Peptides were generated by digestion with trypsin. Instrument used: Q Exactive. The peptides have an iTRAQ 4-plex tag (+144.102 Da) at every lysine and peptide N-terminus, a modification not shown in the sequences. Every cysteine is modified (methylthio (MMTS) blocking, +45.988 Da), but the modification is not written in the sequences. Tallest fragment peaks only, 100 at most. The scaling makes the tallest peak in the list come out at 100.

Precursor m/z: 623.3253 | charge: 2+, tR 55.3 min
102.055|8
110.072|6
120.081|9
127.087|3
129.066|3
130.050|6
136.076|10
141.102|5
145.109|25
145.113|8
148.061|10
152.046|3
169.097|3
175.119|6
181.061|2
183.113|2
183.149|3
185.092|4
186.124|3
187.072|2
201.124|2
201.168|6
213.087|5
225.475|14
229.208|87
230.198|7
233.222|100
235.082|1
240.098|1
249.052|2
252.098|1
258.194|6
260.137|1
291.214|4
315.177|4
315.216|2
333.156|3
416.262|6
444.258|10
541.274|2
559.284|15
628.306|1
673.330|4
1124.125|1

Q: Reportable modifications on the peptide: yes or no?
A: The answer is no.

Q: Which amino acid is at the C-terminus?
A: E = glutamate.

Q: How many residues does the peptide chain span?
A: A total of 10 residues.

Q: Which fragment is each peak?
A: 148.061 -> y1, 258.194 -> b1, 315.216 -> b2, 444.258 -> b3, 559.284 -> b4, 673.330 -> b5, 130.050 -> y1-H2O, 541.274 -> b4-H2O, 230.198 -> a1, 416.262 -> a3, 102.055 -> imm. E, 145.109 -> whole tag

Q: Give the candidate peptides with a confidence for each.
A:
#1 LGEDNINVVE 0.99

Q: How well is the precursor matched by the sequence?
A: The m/z should be 623.3258 in theory, so the error is -0.8 ppm.

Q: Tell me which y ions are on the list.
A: y1.

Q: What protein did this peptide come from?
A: Serine protease 1 (PRSS1, P00760, Bos taurus), residues 73 to 82.

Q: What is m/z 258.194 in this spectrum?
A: m/z 258.194 is identified as b1, representing the first residue (L), charge 1+.